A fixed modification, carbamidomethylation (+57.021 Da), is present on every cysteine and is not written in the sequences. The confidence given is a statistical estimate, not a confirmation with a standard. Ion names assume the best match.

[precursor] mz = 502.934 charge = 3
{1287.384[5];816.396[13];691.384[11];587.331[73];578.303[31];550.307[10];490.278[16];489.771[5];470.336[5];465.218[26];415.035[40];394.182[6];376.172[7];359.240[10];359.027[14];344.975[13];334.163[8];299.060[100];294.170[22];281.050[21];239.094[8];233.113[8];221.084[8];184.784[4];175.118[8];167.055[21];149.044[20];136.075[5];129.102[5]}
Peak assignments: y1 175.118, b4++ 233.113, y5++ 294.170, y3 359.240, b3-H2O 376.172, b3 394.182, b4 465.218, y4 490.278, a5 550.307, b5 578.303, y5 587.331, b6 691.384, y7 816.396
Peptide call: HQQAILNDPMAIR
Match confidence: 99%
Mods: none; Molecular formula: C64H107N21O19S; Explained intensity: 46%; Backbone bonds with an ion: 8 of 12; From protein: O-methyltransferase Omt (omt, I7GBD4); Order not shown by the fragments: H1-Q3, N7-D8, A11-I12

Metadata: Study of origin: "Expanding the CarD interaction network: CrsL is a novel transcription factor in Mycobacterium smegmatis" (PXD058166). Taxonomy: Mycolicibacterium smegmatis. Sample conditions: material: cells; genotype: wild type (untagged); time: stationary phase (24 h); medium: Middlebrook 7H9 with 0.2% glycerol and 0.05% Tween 80; extract: anti-FLAG immunoprecipitation eluate. Protease for the digest: trypsin. Instrument = Orbitrap Fusion Lumos; fragmentation = HCD.